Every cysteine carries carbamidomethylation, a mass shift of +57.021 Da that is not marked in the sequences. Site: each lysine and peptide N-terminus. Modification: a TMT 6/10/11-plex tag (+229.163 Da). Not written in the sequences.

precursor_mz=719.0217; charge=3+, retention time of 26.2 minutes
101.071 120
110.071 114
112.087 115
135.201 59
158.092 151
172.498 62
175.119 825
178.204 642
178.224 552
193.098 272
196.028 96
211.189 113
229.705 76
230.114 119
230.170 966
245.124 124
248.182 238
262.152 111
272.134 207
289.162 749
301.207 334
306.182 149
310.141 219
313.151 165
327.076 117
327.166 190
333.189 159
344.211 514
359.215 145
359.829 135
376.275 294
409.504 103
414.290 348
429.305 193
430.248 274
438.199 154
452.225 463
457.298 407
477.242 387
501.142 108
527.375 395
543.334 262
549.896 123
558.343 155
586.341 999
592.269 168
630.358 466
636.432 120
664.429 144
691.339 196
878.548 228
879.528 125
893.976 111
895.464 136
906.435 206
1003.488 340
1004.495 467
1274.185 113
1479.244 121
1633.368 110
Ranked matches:
  NIEPPDQEPSQVDSQSR	near certain, 99%
Modified residues: only the fixed ones
Molecular formula: C86[13C]4H144N25[15N]O35
Theoretical neutral mass: 2154.0392 Da
Precursor error: +1.9 ppm
Intensity explained: 42%
Bond coverage: 10 of 16
Protein match: Ryanodine receptor 1 (Ryr1, E9PZQ0)
Residues: 1053-1069
Taxon: Mus musculus
Measured neutral mass: 2154.043 Da
Fragment ions:
101.071 → Q immonium
112.087 → R-NH3 immonium
158.092 → y1-NH3
175.119 → y1
230.170 → cleaved tag
245.124 → y2-NH3
262.152 → y2
310.141 → int. PPD
313.151 → int. PSQ
344.211 → b1
429.305 → a2
438.199 → int. PPDQ
457.298 → b2
477.242 → y4
558.343 → a3
586.341 → b3
592.269 → y5
691.339 → y6
906.435 → y8
1003.488 → y9

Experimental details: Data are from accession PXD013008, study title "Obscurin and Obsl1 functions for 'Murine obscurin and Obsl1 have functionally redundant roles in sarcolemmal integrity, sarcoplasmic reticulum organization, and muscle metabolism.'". The biological source of the sample is Mus musculus. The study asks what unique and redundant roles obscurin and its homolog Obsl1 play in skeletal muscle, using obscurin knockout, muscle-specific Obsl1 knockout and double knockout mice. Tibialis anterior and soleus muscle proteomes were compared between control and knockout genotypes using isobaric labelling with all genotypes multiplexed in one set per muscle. Sample details: run type: fraction series; material: soleus muscle. Proteins were digested with trypsin. Acquisition details: instrument LTQ Orbitrap Elite, fragmentation HCD.